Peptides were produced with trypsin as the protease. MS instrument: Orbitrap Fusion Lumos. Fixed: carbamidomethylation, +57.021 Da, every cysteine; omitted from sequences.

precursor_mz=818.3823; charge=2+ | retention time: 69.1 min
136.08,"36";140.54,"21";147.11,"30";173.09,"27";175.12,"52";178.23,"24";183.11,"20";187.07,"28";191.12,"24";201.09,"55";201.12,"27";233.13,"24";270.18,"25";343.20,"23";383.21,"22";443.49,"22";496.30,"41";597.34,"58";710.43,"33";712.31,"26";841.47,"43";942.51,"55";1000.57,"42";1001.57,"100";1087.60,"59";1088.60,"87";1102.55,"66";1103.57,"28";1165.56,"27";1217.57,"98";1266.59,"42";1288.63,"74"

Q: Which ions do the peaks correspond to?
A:
mz,ion
175.12,y1 +R
383.21,y3 +AH
496.30,y4 +I
597.34,y5 +T
710.43,y6 +L
841.47,y7 +M
942.51,y8 +T
1102.55,y9 +C
1217.57,y10 +D
201.09,b2 +EA
173.09,a2
187.07,int. AD

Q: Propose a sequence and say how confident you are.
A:
1) EAFADCTMLTIAHR (0.99)

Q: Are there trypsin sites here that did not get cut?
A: Zero missed sites.

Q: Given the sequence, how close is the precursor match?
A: m/z calculated: 818.3845. Resulting error: -2.7 ppm.